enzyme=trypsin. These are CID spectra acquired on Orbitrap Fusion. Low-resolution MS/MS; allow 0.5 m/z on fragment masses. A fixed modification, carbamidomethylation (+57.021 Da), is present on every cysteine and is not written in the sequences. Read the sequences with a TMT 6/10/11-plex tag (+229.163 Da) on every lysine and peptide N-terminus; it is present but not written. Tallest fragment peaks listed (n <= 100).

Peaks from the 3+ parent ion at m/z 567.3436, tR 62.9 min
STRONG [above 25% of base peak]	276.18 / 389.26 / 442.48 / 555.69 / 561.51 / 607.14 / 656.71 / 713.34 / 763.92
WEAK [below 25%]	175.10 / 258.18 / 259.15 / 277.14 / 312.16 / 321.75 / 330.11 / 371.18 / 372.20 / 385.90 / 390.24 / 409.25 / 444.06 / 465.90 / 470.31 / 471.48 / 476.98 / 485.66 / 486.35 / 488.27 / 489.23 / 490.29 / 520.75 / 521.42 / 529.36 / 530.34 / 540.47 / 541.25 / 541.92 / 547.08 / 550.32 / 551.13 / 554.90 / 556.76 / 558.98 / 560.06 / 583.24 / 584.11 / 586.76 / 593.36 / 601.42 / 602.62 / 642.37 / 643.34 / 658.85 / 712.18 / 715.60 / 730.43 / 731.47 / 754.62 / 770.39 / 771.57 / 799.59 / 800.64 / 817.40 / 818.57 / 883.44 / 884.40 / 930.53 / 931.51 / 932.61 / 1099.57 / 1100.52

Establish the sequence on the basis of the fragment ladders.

The uncharged mass of the precursor at m/z 567.3436 (3+) is 1699.009 Da.

We read the y series from the C-terminus, starting from water plus a proton (19.018):
y1 175.10: +156.08 = R
y2 276.18: +101.08 = T
y3 389.26: +113.08 = L/I
y4 488.27: +99.01 = V
y5 601.42: +113.15 = L/I
y6 730.43: +129.01 = E
y7 817.40: +86.97 = S
y8 930.53: +113.13 = L/I
What is left from the last y ion to MH+: 769.49 = a gap (residues unknown)

b series, reading in from the N-terminus, initial value a proton (1.007):
b(n) 529.36: +528.35 = a gap that may be L/I + W, after taking off the terminal +229.16 (this step gives no order)
b(n) 642.37: +113.01 = L/I
b(n) 770.39: +128.02 = Q
b(n) 883.44: +113.05 = L/I
b(n) 1099.57: +216.13 = a gap that may be D + T, or E + S (this step gives no order)

So far the sequence reads [gap 528.35]LQLSELVLTR, with masses in place of the unread parts. I and L are not distinguished.

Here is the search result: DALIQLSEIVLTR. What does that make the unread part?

528.35: [+229.1629]-DAL, 528.311 by calculation
Total: 1699.008 Da calculated, 1699.009 Da from the precursor.

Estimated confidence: secure, 99%
Assigned peaks: {"175.10": "y1", "276.18": "y2", "371.18": "y3-H2O", "372.20": "y3-H2O isotope", "385.90": "b5²⁺", "389.26": "y3", "390.24": "y3 isotope", "442.48": "b6²⁺", "465.90": "y8²⁺", "470.31": "y4-H2O", "476.98": "b7-H2O²⁺", "488.27": "y4", "489.23": "y4 isotope", "529.36": "b3", "541.25": "b8-H2O²⁺", "550.32": "b8²⁺", "561.51": "precursor-H2O³⁺", "601.42": "y5", "602.62": "y5 isotope", "607.14": "b9²⁺", "642.37": "b4", "656.71": "b10²⁺", "713.34": "b11²⁺", "730.43": "y6", "731.47": "y6 isotope", "763.92": "b12²⁺", "770.39": "b5", "771.57": "b5 isotope", "817.40": "y7", "883.44": "b6", "884.40": "b6 isotope", "930.53": "y8", "931.51": "y8 isotope", "1099.57": "b8", "1100.52": "b8 isotope"}